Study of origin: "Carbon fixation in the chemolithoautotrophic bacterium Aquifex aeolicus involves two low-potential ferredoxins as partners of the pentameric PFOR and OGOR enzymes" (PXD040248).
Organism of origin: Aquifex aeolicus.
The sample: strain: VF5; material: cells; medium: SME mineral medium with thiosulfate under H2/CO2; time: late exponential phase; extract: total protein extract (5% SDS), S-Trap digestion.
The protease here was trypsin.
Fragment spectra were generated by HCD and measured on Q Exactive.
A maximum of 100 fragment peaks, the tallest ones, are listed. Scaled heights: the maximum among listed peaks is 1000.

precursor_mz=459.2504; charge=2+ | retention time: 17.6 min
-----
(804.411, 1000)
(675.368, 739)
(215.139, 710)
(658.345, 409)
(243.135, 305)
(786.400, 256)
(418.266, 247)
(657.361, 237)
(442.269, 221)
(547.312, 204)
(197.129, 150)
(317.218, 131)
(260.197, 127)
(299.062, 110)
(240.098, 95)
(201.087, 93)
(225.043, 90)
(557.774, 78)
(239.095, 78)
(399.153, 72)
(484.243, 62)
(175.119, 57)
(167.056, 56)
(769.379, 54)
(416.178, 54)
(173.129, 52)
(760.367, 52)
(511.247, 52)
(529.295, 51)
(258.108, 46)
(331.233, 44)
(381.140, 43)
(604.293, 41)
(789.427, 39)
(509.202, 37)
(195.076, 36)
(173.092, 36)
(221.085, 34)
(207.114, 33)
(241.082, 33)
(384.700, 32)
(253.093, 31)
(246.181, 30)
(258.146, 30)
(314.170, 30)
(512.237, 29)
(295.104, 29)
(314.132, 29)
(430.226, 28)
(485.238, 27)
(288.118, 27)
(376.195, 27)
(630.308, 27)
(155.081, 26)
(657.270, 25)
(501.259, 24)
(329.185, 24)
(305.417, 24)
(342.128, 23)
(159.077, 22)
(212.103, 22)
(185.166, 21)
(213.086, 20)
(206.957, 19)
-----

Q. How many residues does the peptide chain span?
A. The peptide is 8 residues long.

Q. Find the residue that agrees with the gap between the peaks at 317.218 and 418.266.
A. The gap is 101.048, which matches threonine (T), residue mass 101.048.

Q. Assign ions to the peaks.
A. y2 260.20; y3 317.22; y4 418.27; y5 547.31; y6 675.37; y7 804.41; b2 243.14; y5-18 529.30; y6-18 657.36; y6-17 658.35; y6-18^2+ 329.19; y7-18 786.40; a2 215.14; internal TG 159.08; internal EQ-18 240.10; internal EQ 258.11; internal ETG 288.12; internal QETG 416.18

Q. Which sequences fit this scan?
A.
  IEQETGIK: 99%

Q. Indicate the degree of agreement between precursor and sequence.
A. By calculation the m/z is 459.2506, which means an error of -0.3 ppm.

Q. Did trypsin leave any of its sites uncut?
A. Missed cleavages: none.

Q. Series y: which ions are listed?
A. y2, y3, y4, y5, y6 and y7.